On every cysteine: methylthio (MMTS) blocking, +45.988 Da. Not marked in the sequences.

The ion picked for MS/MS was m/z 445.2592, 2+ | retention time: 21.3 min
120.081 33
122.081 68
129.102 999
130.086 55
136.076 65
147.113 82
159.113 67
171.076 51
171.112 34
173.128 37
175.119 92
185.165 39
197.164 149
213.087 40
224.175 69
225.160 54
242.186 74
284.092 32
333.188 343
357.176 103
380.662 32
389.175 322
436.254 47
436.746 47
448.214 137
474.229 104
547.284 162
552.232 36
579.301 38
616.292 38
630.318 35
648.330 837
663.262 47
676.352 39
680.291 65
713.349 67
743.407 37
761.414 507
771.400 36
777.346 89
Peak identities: y1 (175.119), y3 (333.188), y4 (448.214), y5 (547.284), y6 (648.330), y7 (761.414), b2 (242.186), y6-H2O (630.318), y7-H2O (743.407), b2-H2O (224.175), b2-NH3 (225.160), p-H2O++ (436.254), p-NH3++ (436.746)
Best candidate: KLTVDTGR 0.99
Formula: C37H68N12O13
Calculated monoisotopic mass: 888.5029 Da
Mass error: +1.1 ppm
Cleavages seen: 6 of 7
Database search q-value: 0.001
Precursor neutral mass: 888.504 Da

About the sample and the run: Derived from Marchantia polymorpha. Peptides were generated by digestion with trypsin. Fragmentation: HCD; instrument: Orbitrap Exploris 480.